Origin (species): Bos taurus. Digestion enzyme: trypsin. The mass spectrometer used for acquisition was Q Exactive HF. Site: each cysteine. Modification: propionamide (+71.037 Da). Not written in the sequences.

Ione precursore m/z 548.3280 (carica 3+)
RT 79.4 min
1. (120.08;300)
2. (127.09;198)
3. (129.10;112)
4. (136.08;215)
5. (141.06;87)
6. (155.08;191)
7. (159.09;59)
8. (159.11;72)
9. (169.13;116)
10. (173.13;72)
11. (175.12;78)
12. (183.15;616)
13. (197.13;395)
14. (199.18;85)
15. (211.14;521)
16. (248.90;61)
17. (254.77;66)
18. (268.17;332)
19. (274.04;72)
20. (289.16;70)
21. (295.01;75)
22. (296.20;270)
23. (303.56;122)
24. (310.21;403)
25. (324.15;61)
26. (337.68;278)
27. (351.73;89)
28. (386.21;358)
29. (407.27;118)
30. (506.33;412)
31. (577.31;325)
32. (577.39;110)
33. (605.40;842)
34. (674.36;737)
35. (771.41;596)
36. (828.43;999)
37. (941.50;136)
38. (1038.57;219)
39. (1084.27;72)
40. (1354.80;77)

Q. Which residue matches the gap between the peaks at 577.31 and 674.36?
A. The observed gap, 97.05, agrees with the residue mass of proline (P), 97.05.

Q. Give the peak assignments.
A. {"175.12": "y1 +R", "577.31": "y5", "289.16": "y5++", "674.36": "y6 +P", "337.68": "y6++", "771.41": "y7 +P", "386.21": "y7++", "828.43": "y8 +G", "1038.57": "y10 +PI", "211.14": "b2 +PI", "310.21": "b3 +V", "407.27": "b4 +P", "506.33": "b5 +V", "605.40": "b6 +V", "183.15": "a2", "127.09": "internal-GP-CO", "155.08": "internal-GP", "169.13": "internal-VP-CO", "197.13": "internal-VP", "268.17": "internal-PIG", "296.20": "internal-VPV", "120.08": "imm(F)"}

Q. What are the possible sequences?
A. PIVPVVPIGPPPTGFR
Conf.: 0.99
Also possible: none close

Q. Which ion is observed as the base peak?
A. m/z 828.43, ion y8, the last 8 residues (GPPPTGFR), charge 1+.

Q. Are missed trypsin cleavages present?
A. Count: 0.

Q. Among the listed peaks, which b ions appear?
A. b2, b3, b4, b5 and b6.